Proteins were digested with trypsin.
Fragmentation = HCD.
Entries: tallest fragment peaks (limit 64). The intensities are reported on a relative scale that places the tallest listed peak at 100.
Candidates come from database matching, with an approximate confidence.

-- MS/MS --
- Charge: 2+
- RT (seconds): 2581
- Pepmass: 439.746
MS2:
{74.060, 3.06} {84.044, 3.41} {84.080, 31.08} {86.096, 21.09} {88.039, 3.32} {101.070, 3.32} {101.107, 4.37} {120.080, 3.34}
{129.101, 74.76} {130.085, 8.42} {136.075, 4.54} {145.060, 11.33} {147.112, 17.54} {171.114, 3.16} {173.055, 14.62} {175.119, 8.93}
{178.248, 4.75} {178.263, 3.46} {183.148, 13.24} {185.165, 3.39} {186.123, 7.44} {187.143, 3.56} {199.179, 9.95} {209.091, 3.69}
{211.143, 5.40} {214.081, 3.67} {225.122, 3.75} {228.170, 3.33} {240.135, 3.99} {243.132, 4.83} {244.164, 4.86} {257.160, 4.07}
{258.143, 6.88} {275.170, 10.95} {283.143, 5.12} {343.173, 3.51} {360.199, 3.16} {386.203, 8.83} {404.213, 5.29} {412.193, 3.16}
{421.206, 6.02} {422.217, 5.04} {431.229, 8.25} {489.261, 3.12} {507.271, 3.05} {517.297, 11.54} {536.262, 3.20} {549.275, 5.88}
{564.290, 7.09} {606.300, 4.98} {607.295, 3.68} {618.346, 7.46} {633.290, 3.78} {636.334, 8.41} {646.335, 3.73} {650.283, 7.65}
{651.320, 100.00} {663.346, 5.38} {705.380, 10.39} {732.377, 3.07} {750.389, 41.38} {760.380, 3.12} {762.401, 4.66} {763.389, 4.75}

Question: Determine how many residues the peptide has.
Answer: 8 amino acid residues.

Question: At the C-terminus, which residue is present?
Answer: Arginine, i.e. R.

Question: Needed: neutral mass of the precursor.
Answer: It is 877.477 Da, since (m/z − 1.00728) × 2 gives that value.

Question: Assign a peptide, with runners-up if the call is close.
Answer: KVSGFNAR
Confidence in the match: 0.99

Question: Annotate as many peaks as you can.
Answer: y6 (651.320); y7 (750.389); immonium K-NH3 (84.080); y1 (175.119); precursor-NH3 2+ (431.229); y5 (564.290); b2-NH3 (211.143); a1 (101.107); y3-NH3 (343.173); immonium F (120.080); b2 (228.170); y3 (360.199); y4-H2O (489.261); y7-H2O (732.377); y4 (507.271)

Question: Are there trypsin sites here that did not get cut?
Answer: Cleavage was missed after K1, for a total of 1.

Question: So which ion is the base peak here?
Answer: m/z 651.320 is assigned as y6, that is, the last 6 residues (SGFNAR), charge 1+.